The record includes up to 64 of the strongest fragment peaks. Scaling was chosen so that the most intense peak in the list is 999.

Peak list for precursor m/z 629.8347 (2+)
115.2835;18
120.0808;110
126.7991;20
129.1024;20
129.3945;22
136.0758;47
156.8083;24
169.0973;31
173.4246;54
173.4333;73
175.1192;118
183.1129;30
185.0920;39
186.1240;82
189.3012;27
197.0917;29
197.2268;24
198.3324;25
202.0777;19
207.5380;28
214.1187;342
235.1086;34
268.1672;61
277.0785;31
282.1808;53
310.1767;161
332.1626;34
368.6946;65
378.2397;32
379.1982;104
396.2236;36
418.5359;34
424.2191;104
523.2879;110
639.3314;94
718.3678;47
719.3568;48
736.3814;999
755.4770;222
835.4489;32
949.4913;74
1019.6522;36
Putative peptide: [Gln->pyro-Glu]-QVVNVPSFMVR
Confidence: 99%
Competing matches: nothing close
PTMs: cyclisation to pyroglutamate on the N-terminus
Chemical formula: C57H91N15O15S
Mass error: +0.7 ppm
Share of listed intensity explained: 73%
Bonds covered: 5 of 10
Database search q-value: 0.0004
Measured neutral mass: 1257.655 Da
Order not shown by the fragments: Q1-V3, S7-V10
Annotated peaks:
ion	m/z
y6	736.3814
internal-VN	214.1187
b3	310.1767
y1	175.1192
immonium F	120.0808
b5	523.2879
b4	424.2191
y5	639.3314
internal-VN-CO	186.1240
y8	949.4913
y6++	368.6946
a3	282.1808
y6-NH3	719.3568
y6-H2O	718.3678
internal-PS	185.0920
a4	396.2236
internal-SF	235.1086
internal-PSF	332.1626
y7	835.4489
a2	183.1129

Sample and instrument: Cleaved with trypsin. Instrument: Orbitrap Fusion (fragmentation by HCD).